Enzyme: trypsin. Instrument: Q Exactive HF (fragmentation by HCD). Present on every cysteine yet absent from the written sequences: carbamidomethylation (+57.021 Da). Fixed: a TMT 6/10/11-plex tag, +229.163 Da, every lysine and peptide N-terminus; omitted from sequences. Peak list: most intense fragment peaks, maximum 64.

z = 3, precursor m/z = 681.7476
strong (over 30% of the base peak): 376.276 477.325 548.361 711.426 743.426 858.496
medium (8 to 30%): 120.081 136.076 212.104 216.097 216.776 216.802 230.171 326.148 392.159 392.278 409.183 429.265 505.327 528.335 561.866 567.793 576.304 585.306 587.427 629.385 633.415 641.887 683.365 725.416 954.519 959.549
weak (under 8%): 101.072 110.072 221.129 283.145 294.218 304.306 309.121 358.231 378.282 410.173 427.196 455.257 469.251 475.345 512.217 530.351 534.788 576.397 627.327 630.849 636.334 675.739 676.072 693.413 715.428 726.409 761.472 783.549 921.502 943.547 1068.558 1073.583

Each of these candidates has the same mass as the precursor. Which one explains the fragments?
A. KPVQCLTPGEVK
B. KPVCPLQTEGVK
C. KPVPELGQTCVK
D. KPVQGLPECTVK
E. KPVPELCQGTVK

Choose E, KPVPELCQGTVK. Matched b and y ions stand at 7 for A, 7 for B, 10 for C, 8 for D and 14 for E.

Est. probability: 99%
Fragment assignments: y(1) (376.276), cleaved tag (230.171), y(4) (633.415), b(3)^2+ (392.278), b(5)^2+ (505.327), b(7)^2+ (641.887), b(1) (587.427), b(6)^2+ (561.866), b(9)-H2O^2+ (725.416), parent-NH3^3+ (676.072), y(5) (761.472), y(6) (921.502), b(3) (783.549), b(1)^2+ (294.218), y(9)^2+ (630.849), y(3) (576.397), parent-H2O^3+ (675.739), y(2) (475.345), immonium Q (101.072)